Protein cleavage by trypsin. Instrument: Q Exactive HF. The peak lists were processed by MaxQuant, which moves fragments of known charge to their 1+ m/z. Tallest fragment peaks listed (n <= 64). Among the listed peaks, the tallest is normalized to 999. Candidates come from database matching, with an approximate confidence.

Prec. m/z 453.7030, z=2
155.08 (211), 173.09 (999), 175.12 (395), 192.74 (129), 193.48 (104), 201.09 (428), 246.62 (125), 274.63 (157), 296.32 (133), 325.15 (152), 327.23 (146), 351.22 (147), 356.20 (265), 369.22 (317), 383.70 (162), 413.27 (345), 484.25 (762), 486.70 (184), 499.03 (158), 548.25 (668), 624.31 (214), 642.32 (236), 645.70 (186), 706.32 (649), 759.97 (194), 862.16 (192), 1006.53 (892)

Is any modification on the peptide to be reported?
Yes. Reportable: oxidation on M7.

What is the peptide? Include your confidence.
- AEGTPEM[Oxidation]R	secure

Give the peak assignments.
173.09 is a2, 175.12 is y1, 201.09 is b2, 274.63 is y4++, 325.15 is y5++, 484.25 is y4-CH4SO, 548.25 is y4, 642.32 is y6-CH4SO, 706.32 is y6